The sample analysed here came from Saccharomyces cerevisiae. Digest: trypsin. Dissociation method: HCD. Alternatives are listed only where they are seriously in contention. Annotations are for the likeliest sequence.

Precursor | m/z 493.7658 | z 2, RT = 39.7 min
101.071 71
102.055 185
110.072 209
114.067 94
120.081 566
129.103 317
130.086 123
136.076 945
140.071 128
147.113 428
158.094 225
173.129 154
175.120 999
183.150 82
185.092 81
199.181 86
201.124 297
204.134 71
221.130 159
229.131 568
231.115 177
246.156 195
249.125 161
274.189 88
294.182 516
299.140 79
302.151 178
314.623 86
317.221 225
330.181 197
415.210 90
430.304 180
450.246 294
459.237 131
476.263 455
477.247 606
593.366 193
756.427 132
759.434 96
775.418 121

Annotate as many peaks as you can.
147.113 [y1 +K] | 317.221 [y3 +GL] | 430.304 [y4 +I] | 593.366 [y5 +Y] | 756.427 [y6 +Y] | 129.103 [y1-H2O] | 130.086 [y1-NH3] | 102.055 [a1] | 136.076 [Imm-Y]

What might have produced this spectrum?
#1 ETYYIGLK, 0.99

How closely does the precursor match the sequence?
Against the calculated m/z of 493.7633, the error is +5.1 ppm.

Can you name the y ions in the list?
y1, y3, y4, y5 and y6.